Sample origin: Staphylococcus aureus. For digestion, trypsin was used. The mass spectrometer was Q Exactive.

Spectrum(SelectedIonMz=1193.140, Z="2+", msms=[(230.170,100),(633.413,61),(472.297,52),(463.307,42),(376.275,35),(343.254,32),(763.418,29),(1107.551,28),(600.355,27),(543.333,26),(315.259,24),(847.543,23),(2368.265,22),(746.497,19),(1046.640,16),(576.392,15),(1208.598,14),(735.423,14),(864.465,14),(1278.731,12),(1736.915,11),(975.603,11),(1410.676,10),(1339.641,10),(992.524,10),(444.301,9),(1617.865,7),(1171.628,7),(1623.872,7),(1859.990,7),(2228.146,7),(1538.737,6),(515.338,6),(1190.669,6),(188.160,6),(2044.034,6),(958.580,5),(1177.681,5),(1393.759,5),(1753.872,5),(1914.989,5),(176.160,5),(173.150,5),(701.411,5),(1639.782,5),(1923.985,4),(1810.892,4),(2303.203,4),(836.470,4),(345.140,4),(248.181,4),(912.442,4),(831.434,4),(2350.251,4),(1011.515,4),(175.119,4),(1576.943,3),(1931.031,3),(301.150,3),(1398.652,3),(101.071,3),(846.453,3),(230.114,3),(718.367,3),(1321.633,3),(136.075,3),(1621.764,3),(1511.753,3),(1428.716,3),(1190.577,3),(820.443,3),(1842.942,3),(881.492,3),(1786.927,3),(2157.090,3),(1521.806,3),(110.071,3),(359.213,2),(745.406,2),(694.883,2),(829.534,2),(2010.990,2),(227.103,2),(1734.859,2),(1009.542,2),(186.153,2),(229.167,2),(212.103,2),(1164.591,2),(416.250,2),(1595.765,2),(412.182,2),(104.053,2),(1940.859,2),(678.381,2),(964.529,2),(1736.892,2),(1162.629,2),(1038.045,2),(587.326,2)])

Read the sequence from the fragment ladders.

The precursor, m/z 1193.140 with charge state 2+, has neutral mass 2384.265 Da.

y series from the C-terminal end, starting value H2O + H+ (19.018):
y1 376.275: +357.257 = K(+229.16)
y2 463.307: +87.032 = S
y3 576.392: +113.085 = L/I
y4 633.413: +57.021 = G
y5 746.497: +113.084 = L/I
y6 847.543: +101.046 = T
y7 975.603: +128.060 = Q
y8 1046.640: +71.037 = A
y9 1177.681: +131.041 = M
y10 1278.731: +101.050 = T
y11 1393.759: +115.028 = D
y12 1521.806: +128.047 = Q
y(n) 1842.942: +321.136 = residues not identified by this step
Delta mass, final y ion to intact peptide (MH+): 542.33 = residues not identified by this step

b series, N-terminal residue first, counted from a proton (1.007):
b1 343.254: +342.247 = L/I with the terminal +229.16
b2 472.297: +129.043 = E
b3 543.333: +71.036 = A
b4 600.355: +57.022 = G
b5 763.418: +163.063 = Y
b6 864.465: +101.047 = T
b7 992.524: +128.059 = Q
b8 1107.551: +115.027 = D
b9 1208.598: +101.047 = T
b10 1339.641: +131.043 = M
b11 1410.676: +71.035 = A
b12 1538.737: +128.061 = Q
b13 1639.782: +101.045 = T

Peptide match [TMT6plex]-IEAGYTQDTMAQTIGLSK[TMT6plex]; calc. mass 2384.266 Da. Note that the steps do not separate L from I.

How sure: confident, 99%
Explained peaks:
| m/z | ion |
|---|---|
| 376.275 | y1 |
| 463.307 | y2 |
| 576.392 | y3 |
| 633.413 | y4 |
| 746.497 | y5 |
| 847.543 | y6 |
| 975.603 | y7 |
| 1046.640 | y8 |
| 1177.681 | y9 |
| 1278.731 | y10 |
| 1393.759 | y11 |
| 1521.806 | y12 |
| 1842.942 | y15 |
| 343.254 | b1 |
| 472.297 | b2 |
| 543.333 | b3 |
| 600.355 | b4 |
| 763.418 | b5 |
| 864.465 | b6 |
| 992.524 | b7 |
| 1107.551 | b8 |
| 1208.598 | b9 |
| 1339.641 | b10 |
| 1410.676 | b11 |
| 1538.737 | b12 |
| 1639.782 | b13 |
| 829.534 | y6-H2O |
| 958.580 | y7-NH3 |
| 745.406 | b5-H2O |
| 846.453 | b6-H2O |
| 1190.577 | b9-H2O |
| 1321.633 | b10-H2O |
| 1621.764 | b13-H2O |
| 1734.859 | b14-H2O |
| 315.259 | a1 |
| 444.301 | a2 |
| 515.338 | a3 |
| 735.423 | a5 |
| 836.470 | a6 |
| 964.529 | a7 |
| 212.103 | TQ-H2O internal |
| 230.114 | TQ internal |
| 301.150 | AQT internal |
| 345.140 | TQD internal |
| 101.071 | Q immonium |
| 104.053 | M immonium |
| 136.075 | Y immonium |
| 230.170 | intact tag |